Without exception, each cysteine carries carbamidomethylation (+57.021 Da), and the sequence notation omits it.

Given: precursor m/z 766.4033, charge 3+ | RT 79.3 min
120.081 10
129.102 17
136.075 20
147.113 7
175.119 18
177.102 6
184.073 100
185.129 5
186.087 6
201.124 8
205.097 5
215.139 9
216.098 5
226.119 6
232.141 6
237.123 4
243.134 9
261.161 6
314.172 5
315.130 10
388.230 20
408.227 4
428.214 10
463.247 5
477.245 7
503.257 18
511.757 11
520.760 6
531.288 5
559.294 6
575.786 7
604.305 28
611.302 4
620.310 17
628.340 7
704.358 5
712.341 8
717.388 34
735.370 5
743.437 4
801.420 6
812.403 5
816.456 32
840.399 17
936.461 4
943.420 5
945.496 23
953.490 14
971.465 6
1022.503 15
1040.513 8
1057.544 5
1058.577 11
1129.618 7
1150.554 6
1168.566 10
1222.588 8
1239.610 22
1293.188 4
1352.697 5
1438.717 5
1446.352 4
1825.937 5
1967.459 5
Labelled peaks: imm(F) 120.081 | y1 175.119 | int. AL 185.129 | b2 186.087 | int. LS 201.124 | int. LT 215.139 | int. SQ 216.098 | int. EL 243.134 | int. LF 261.161 | int. AEL 314.172 | b3 315.130 | y4 388.230 | b4 428.214 | b8²⁺ 477.245 | y5 503.257 | b9-H2O²⁺ 511.757 | b9²⁺ 520.760 | b10-H2O²⁺ 575.786 | y6 604.305 | b11-H2O²⁺ 611.302 | b11²⁺ 620.310 | b6 712.341 | y7 717.388 | a7 812.403 | y8 816.456 | b7 840.399 | b8-NH3 936.461 | y9 945.496 | b8 953.490 | b9-H2O 1022.503 | b9 1040.513 | y10 1058.577 | y11 1129.618 | b10-H2O 1150.554 | b10 1168.566 | b11-NH3 1222.588 | b11 1239.610 | b12 1352.697
Best match: [+43.0058]-AAELFHQLSQALEVLTDAAAR
Estimated probability: 0.99
Chemical formula: C100H161N29O33 | Calculated mass: 2296.1812 Da | Mass error: +3.0 ppm | Cleavages seen: 16 of 20 | Species: Homo sapiens | Neutral mass: 2296.188 Da

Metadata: The sample was prepared from Homo sapiens. Sample conditions: clinical group: histologically normal; time: adult; material: natural killer cells; extract: basic reversed-phase peptide fractionation; method: basic reversed-phase fractionation, LTQ Orbitrap Elite; fraction: 15. Cleavage enzyme: trypsin. Fragmentation: HCD.